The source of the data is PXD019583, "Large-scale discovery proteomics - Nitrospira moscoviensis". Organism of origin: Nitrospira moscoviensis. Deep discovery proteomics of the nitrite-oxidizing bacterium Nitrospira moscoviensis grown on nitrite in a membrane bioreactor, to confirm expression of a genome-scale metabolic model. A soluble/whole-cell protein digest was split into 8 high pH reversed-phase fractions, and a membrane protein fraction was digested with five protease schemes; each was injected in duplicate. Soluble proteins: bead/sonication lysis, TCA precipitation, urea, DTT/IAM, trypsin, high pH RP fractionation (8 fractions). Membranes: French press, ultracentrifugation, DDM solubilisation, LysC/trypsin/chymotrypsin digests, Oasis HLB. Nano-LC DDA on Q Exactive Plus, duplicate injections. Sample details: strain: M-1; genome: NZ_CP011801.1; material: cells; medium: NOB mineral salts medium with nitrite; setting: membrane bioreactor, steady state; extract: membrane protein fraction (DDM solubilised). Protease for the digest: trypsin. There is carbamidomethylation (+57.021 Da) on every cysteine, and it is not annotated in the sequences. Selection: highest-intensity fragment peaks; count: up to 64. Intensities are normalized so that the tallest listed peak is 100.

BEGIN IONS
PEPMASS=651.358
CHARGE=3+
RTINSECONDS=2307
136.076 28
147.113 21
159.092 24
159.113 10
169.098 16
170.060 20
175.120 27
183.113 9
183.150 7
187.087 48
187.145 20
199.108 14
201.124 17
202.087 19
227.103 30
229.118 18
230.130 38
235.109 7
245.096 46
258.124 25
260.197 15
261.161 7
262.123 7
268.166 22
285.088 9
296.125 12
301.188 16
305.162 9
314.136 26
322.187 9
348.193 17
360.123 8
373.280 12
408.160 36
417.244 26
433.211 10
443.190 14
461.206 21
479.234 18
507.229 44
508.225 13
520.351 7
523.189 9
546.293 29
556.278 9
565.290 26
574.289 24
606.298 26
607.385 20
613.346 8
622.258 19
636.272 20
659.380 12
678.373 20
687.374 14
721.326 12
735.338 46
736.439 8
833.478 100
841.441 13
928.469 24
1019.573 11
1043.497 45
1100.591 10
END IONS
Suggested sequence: IDPM(ox)YVVVSVPESFLLK
Estimated probability: 0.99
Also possible: none found
Modified residues: oxidation on M4
Chemical formula: C92H146N18O26S
Monoisotopic mass: 1951.0376 Da
Explained intensity: 46%
Cleavages seen: 10 of 16
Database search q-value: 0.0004
Protein: RND efflux system, membrane fusion protein (NITMOv2_0024, A0A0K2G6A9)
Protein's organism: Nitrospira moscoviensis
Peak labels: 147.113 y1 | 260.197 y2 | 373.280 y3 | 187.145 y3 2+ | 520.351 y4 | 607.385 y5 | 833.478 y7 | 417.244 y7 2+ | 1019.573 y9 | 229.118 b2 | 636.272 b5 | 735.338 b6 | 201.124 a2 | 296.125 int(PES-H2O) | 314.136 int(PES) | 348.193 int(SFL) | 360.123 int(DPM(ox)) | 408.160 int(PM(ox)Y) | 461.206 int(PESF) | 507.229 int(PM(ox)YV) | 523.189 int(DPM(ox)Y) | 574.289 int(PESFL) | 606.298 int(PM(ox)YVV) | 687.374 int(PESFLL) | 136.076 Imm-Y
Looks chimeric with: AWDSYLGWFR (2+, m/z 650.81): 175.120 y1 | 258.124 b2 | 322.187 y2 | 565.290 y4 | 678.373 y5 | 841.441 y6 | 928.469 y7 | 1043.497 y8